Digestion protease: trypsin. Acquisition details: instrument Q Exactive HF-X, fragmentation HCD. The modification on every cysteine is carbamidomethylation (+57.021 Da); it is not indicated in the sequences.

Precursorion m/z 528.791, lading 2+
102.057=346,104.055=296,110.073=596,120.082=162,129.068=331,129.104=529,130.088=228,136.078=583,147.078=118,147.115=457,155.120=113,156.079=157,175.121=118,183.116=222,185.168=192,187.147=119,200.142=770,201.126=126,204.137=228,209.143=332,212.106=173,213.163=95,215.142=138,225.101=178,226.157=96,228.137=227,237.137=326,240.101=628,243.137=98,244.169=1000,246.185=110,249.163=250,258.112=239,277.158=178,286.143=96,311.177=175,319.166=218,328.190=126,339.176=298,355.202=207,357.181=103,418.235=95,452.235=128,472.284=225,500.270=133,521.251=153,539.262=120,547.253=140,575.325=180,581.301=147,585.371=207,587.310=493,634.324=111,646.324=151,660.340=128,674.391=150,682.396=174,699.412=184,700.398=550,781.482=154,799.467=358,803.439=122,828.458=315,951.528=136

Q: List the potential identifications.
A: EQVLDVEPK
Certainty: confident

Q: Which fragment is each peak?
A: a1 102.057, y1-H2O 129.104, y1-NH3 130.088, y1 147.115, y2-H2O 226.157, b2-H2O 240.101, y2 244.169, b2 258.112, internal VLD 328.190, y3-H2O 355.202, b3 357.181, y4 472.284, y5 587.310, y6 700.398, y7 799.467